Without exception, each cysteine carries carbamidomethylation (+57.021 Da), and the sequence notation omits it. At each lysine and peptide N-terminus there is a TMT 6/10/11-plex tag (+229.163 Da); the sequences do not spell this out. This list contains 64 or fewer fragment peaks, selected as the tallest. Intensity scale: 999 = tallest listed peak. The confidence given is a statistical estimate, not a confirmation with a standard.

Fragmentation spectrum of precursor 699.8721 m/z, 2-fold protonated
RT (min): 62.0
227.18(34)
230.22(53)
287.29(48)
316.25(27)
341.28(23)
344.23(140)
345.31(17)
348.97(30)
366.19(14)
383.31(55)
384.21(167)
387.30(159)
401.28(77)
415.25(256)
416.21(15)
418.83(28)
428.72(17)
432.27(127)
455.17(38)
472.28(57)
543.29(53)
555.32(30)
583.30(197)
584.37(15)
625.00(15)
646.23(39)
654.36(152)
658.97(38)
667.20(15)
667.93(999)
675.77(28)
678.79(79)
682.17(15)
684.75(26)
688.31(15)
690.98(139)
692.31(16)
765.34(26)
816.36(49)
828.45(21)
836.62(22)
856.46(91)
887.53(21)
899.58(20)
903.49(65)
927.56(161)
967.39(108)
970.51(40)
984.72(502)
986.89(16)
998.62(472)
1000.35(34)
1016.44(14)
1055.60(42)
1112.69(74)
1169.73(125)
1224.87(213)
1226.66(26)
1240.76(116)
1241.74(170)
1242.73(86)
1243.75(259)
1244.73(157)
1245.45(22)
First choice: GGAPALCAAPER
Conf.: secure, 99%
Molecular formula: C56[13C]4H100N17[15N]O18S
Theoretical neutral mass: 1397.7288 Da
Explained intensity: 52%
Cleavages seen: 9 of 11
Protein: DmX protein 2 (PAPYR_9463, A0ABQ8UBZ1)
Location: 3798-3809
Species: Paratrimastix pyriformis
Neutral mass: 1397.730 Da
Order taken from the database: L6-C7, P10-E11
Ion assignments: a2 316.25, b2 344.23, y3-H2O 383.31, y3-NH3 384.21, a3 387.30, y3 401.28, b3 415.25, b3 13C 416.21, y4 472.28, y5 543.29, a5 555.32, b5 583.30, b5 13C 584.37, precursor-H2O(2+) 690.98, y7 816.36, a7 828.45, b7 856.46, y8 887.53, a8 899.58, b8 927.56, y9-NH3 967.39, a9 970.51, y9 984.72, b9 998.62, y10 1055.60, y11 1112.69, b11 1224.87

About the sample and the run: Organism(s): Paratrimastix pyriformis. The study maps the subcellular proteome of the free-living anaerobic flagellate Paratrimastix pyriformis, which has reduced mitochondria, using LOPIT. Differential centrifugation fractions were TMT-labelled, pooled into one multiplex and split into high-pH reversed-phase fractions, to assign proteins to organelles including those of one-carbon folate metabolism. The sample was digested using trypsin. Acquisition: CID on Orbitrap Fusion. Fragment m/z values are accurate only to about 0.5.